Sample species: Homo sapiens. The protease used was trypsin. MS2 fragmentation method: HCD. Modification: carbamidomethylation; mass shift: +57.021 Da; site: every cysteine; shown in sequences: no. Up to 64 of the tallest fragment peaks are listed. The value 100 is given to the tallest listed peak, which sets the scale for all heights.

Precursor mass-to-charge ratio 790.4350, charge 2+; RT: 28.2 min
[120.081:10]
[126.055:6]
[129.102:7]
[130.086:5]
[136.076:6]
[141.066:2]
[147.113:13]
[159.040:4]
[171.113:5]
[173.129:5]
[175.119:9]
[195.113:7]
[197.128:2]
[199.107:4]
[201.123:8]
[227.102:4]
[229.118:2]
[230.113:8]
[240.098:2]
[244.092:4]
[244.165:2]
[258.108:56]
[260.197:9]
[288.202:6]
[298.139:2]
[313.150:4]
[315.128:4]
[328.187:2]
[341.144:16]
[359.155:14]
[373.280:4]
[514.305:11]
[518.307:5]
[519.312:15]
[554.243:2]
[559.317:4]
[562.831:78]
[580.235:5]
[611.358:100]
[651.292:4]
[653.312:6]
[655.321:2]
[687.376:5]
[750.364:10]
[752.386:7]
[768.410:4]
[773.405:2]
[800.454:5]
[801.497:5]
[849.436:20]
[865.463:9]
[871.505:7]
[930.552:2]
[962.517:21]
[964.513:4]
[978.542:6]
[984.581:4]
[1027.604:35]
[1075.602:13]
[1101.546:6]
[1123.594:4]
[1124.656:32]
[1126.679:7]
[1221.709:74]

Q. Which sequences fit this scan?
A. [Carbamyl]-DVTPPPETEVVLIK 0.99

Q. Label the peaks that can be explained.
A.
147.113,y(1)
260.197,y(2)
373.280,y(3)
930.552,y(8)
1027.604,y(9)
514.305,y(9)^2
1124.656,y(10)
562.831,y(10)^2
1221.709,y(11)
611.358,y(11)^2
159.040,b(1)
258.108,b(2)
359.155,b(3)
129.102,y(1)-H2O
130.086,y(1)-NH3
240.098,b(2)-H2O
341.144,b(3)-H2O
230.113,a(2)
171.113,internal TP-CO
173.129,internal VT-CO
195.113,internal PP
199.107,internal TP
201.123,internal VT
227.102,internal PE
229.118,internal EV
328.187,internal EVV
554.243,internal PPETE
653.312,internal PPETEV

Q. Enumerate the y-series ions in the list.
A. y1, y2, y3, y8, y9, y10 and y11.